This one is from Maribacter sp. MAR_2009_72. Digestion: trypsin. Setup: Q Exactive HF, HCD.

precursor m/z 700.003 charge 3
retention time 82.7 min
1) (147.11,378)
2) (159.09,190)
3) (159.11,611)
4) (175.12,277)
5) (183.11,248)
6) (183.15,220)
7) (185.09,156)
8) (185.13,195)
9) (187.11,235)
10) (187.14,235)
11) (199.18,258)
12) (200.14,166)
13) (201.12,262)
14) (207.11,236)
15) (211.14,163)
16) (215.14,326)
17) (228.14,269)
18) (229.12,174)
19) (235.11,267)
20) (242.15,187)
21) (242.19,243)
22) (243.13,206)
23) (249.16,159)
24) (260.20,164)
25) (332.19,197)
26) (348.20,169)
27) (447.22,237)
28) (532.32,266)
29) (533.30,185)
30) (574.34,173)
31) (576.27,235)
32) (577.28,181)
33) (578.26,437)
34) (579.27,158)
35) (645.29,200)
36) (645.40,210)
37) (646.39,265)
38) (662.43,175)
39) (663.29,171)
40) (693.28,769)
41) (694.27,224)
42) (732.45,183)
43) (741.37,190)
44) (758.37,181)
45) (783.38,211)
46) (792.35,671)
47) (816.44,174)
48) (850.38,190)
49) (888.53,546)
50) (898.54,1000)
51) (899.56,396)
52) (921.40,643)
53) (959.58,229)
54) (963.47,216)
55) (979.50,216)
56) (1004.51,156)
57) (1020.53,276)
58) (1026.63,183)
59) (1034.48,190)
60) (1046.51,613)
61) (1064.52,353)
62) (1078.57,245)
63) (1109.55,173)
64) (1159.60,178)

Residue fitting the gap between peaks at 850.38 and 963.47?
Gap of 113.09 observed, consistent with residue mass 113.08 for leucine or isoleucine (L/I).

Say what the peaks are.
mz,ion
147.11,y1
332.19,y3
447.22,y4
578.26,y5
693.28,y6
792.35,y7
921.40,y8
1034.48,y9
235.11,b2
850.38,b7
963.47,b8
1064.52,b9
200.14,y2-H2O
201.12,y2-NH3
1046.51,b9-H2O
1159.60,b10-H2O
207.11,a2

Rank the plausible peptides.
FSAPHFYLTIEVDMDNAK
Estimated confidence: 99%

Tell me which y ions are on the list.
y1, y3, y4, y5, y6, y7, y8 and y9.

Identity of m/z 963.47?
At m/z 963.47: b8, corresponding to the first 8 residues (FSAPHFYL), charge 1+.